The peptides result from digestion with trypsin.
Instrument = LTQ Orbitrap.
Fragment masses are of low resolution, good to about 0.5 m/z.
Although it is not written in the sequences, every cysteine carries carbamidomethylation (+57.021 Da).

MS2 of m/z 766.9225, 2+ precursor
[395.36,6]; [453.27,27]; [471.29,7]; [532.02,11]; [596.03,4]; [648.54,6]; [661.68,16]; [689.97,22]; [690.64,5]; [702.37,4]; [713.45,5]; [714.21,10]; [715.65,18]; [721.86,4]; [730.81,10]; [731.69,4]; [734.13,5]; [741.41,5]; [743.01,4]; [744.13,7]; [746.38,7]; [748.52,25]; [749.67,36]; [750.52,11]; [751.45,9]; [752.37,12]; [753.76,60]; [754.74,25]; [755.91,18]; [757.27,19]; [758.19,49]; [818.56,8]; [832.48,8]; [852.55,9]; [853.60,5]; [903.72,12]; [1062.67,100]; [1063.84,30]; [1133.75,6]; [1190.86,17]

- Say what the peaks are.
  715.65 -> y7, 852.55 -> y8, 1062.67 -> y10, 532.02 -> y10 2+, 1133.75 -> y11, 1190.86 -> y12, 596.03 -> y12 2+, 661.68 -> y13 2+, 689.97 -> y14 2+, 471.29 -> b6, 818.56 -> b9, 453.27 -> b6-H2O, 758.19 -> p-H2O 2+, 853.60 -> y8 M+1, 1063.84 -> y10 M+1

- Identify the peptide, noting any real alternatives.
  GPGMGAPLHSVVIAAR
Confidence: secure, 99%

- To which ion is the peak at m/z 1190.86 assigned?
  The peak at m/z 1190.86 is the ion y12, which here means the last 12 residues (GAPLHSVVIAAR), charge 1+.